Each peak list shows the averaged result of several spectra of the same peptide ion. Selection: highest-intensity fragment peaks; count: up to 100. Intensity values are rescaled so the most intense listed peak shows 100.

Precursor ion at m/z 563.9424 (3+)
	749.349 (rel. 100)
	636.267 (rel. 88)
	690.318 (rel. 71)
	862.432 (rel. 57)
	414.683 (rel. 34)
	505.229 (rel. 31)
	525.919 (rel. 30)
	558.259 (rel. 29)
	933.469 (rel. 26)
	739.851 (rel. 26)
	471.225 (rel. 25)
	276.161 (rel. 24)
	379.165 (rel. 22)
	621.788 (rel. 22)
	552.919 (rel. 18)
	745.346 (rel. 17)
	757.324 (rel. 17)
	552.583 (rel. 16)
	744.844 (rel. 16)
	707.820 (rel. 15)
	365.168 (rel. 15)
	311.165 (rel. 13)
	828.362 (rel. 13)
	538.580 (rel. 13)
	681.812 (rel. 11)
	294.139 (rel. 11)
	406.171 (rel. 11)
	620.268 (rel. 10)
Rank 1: NPVHN(deam)GHALLMNDTR (prob. 0.99)
Mods: deamidation on N5
Molecular formula: C70H112N24O23S
Assignments: 276.161 is y2; 505.229 is y4; 636.267 is y5; 749.349 is y6; 862.432 is y7; 933.469 is y8; 621.788 is y11^2; 690.318 is y12^2; 739.851 is y13^2; 525.919 is y14^3; 311.165 is b3; 620.268 is b6; 757.324 is b7; 379.165 is b7^2; 828.362 is b8; 414.683 is b8^2; 471.225 is b9^2; 707.820 is b13^2; 294.139 is b3-17; 406.171 is b8-17^2; 558.259 is precursor-17^3

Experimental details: The sample was obtained from Zea mays. Ion dissociation was performed by CID.